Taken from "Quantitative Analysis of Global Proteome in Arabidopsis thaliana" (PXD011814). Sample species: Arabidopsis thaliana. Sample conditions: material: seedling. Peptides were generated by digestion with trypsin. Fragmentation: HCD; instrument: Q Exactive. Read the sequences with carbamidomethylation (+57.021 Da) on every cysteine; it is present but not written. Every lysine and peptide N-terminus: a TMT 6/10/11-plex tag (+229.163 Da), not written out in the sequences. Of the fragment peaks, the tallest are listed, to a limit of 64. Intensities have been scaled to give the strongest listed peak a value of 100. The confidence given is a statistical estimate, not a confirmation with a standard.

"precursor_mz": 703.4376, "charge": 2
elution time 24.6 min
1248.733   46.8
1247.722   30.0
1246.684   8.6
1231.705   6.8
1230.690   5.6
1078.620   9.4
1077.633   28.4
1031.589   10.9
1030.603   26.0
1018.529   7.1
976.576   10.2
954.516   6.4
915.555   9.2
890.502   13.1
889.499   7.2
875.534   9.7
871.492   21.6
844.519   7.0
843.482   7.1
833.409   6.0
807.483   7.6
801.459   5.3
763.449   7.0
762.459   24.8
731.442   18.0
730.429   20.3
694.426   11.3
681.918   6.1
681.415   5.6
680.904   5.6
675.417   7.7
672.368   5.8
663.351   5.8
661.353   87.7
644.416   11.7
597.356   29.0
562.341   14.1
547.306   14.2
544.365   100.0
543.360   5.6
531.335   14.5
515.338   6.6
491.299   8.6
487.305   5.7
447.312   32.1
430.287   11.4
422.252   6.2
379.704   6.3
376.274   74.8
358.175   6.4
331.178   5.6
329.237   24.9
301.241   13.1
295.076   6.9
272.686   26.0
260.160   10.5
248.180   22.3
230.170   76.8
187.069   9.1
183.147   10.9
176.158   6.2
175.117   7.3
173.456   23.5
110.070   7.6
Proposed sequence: VTTISLADK, 99%
Mods: only the fixed ones | Chemical formula: C57[13C]8H114N12[15N]2O19 | Precursor error: +0.9 ppm | Cleavages seen: 8 of 8 | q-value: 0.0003 | Precursor neutral mass: 1404.861 Da | Residues whose order the peaks leave open: none
Fragment ions:
y1 +K 376.27
y2 +D 491.30
y3 +A 562.34
y4 +L 675.42
y5 +S 762.46
y6 +I 875.53
y7 +T 976.58
y8 +T 1077.63
b1 +V 329.24
b2 +T 430.29
b3 +T 531.34
b4 +I 644.42
b5 +S 731.44
b6 +L 844.52
b7 +A 915.56
b8 +D 1030.60
a1 301.24
precursor-H2O²⁺ 694.43
cleaved tag 230.17